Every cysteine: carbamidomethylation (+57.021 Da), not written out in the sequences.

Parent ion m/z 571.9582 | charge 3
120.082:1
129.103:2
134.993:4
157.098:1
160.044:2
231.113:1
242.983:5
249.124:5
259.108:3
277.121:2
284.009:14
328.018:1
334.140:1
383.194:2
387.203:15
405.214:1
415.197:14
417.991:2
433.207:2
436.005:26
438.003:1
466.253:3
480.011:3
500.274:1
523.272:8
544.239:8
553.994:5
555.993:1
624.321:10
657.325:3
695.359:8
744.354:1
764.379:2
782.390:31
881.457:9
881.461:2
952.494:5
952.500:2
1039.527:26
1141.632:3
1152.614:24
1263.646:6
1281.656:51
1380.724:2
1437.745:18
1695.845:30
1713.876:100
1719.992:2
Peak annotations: 466.25 [y4] | 523.27 [y5] | 624.32 [y6] | 695.36 [y7] | 782.39 [y8] | 881.46 [y9] | 952.49 [y10] | 1039.53 [y11] | 1152.61 [y12] | 1281.66 [y13] | 1380.72 [y14] | 1437.75 [y15] | 277.12 [b2] | 334.14 [b3] | 433.21 [b4] | 764.38 [y8-H2O] | 1263.65 [y13-H2O] | 259.11 [b2-H2O] | 415.20 [b4-H2O] | 544.24 [b5-H2O] | 657.33 [b6-H2O] | 744.35 [b7-H2O] | 249.12 [a2] | 405.21 [a4] | 129.10 [int. GV-CO] | 157.10 [int. GV] | 120.08 [F immonium]
Match: EFGVELSAVSATGPHGR (very high, 99%)
Modified residues: none
Calculated monoisotopic mass: 1712.8482 Da
Mass error: +2.7 ppm
Bonds covered: 12 of 16
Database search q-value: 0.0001

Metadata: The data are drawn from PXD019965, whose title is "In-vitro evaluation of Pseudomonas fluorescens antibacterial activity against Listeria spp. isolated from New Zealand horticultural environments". Organism: Pseudomonas fluorescens. Sample conditions: material: cells; medium: BHI broth; time: 24 h growth; extract: whole-cell lysate, tryptic digest. Digestion: trypsin. For these measurements the instrument was TripleTOF 6600.